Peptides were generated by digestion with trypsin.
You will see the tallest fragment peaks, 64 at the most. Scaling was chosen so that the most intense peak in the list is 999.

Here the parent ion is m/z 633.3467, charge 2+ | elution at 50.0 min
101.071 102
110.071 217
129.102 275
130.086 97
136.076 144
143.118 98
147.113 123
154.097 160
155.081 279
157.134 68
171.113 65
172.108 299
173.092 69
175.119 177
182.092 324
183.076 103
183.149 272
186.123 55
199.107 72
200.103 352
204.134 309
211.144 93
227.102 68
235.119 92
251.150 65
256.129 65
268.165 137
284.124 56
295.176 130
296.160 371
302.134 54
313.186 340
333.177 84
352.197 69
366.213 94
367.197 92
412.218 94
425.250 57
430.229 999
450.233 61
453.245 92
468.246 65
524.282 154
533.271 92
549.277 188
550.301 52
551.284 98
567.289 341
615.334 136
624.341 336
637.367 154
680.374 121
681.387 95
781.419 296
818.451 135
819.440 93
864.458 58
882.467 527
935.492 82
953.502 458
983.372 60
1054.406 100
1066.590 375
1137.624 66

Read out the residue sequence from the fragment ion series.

Precursor m/z = 633.3467, charge = 2+, neutral mass = 1264.679 Da.

y ladder (C-terminus first), start = water + proton (19.018):
y1 147.113: +128.095 = K
y2 204.134: +57.021 = G
y3 333.177: +129.043 = E
y4 430.229: +97.052 = P
y5 567.289: +137.060 = H
y6 680.374: +113.085 = L/I
y7 781.419: +101.045 = T
y8 882.467: +101.048 = T
y9 953.502: +71.035 = A
y10 1066.590: +113.088 = L/I
y11 1137.624: +71.034 = A
Gap from the last y ion to MH+: 128.06 = Q

b series, read from the N-terminus, beginning at a proton (1.007):
b2 200.103: +199.096 = a gap that could be A + Q
b3 313.186: +113.083 = L/I

We match the spectrum to QALATTIHPEGK, calculated mass 1264.678 Da. These steps cannot tell L from I.

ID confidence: near certain
Ion assignments: 430.229 [y(4)+], 882.467 [y(8)+], 953.502 [y(9)+], 1066.590 [y(10)+], 296.160 [b(3)-NH3+], 200.103 [b(2)+], 567.289 [y(5)+], 313.186 [b(3)+], 624.341 [parent-H2O++], 182.092 [b(2)-H2O+], 204.134 [y(2)+], 172.108 [a(2)+], 781.419 [y(7)+], 155.081 [int. AT-H2O], 129.102 [y(1)-H2O+], 110.071 [imm. H], 549.277 [y(5)-H2O+], 818.451 [b(8)-H2O+], 295.176 [b(3)-H2O+], 147.113 [y(1)+], 680.374 [y(6)+], 183.076 [b(2)-NH3+], 101.071 [a(1)+], 551.284 [b(11)-H2O++], 130.086 [y(1)-NH3+], 681.387 [b(7)-H2O+], 366.213 [b(4)-H2O+], 412.218 [y(4)-H2O+], 819.440 [b(8)-NH3+], 235.119 [int. HP], 453.245 [int. TTIH], 367.197 [b(4)-NH3+], 333.177 [y(3)+], 935.492 [y(9)-H2O+], 199.107 [int. PE-CO], 352.197 [int. TIH], 173.092 [int. AT], 227.102 [int. PE], 1137.624 [y(11)+], 251.150 [int. IH], 468.246 [b(5)-NH3+], 864.458 [y(8)-H2O+], 284.124 [int. PEG], 186.123 [y(2)-H2O+]